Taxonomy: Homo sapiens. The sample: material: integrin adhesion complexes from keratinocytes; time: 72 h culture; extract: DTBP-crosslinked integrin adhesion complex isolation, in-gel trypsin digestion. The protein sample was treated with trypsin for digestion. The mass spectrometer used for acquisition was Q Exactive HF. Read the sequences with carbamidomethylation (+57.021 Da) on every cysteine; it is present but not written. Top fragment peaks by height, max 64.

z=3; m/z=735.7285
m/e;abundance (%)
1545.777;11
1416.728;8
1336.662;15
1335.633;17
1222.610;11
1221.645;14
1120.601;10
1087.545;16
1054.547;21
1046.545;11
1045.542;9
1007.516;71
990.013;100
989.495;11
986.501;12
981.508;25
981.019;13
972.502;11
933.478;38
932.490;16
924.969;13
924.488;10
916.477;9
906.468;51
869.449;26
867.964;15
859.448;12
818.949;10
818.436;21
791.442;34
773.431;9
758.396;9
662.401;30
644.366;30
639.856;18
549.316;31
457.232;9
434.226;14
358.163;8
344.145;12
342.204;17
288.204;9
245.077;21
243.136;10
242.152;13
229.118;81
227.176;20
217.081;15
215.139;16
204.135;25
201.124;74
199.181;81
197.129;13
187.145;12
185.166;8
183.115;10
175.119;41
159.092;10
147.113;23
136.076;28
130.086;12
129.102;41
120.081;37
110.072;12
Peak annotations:
* 147.113 = y1 +K
* 204.135 = y2 +G
* 434.226 = y4 +TE
* 644.366 = y6 +PL
* 639.856 = y11(2+)
* 818.436 = y14(2+) +IED
* 867.964 = y15(2+) +V
* 932.490 = y16(2+) +E
* 990.013 = y17(2+) +D
* 1046.545 = y18(2+) +I
* 227.176 = b2 +LI
* 342.204 = b3 +D
* 129.102 = y1-18
* 130.086 = y1-17
* 859.448 = y15-17(2+)
* 199.181 = a2
* 344.145 = internal DEV
* 358.163 = internal IDE
* 457.232 = internal IDEV
* 136.076 = imm. Y
Best hit: LIDEVIEDTRYTLPLTEGK
Match confidence: almost certain
Also possible: none found
PTMs: none
Elemental formula: C98H161N23O34
Monoisotopic mass: 2204.1576 Da
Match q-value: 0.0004
Protein: Myoferlin (MYOF, Q9NZM1)
Location: 694-712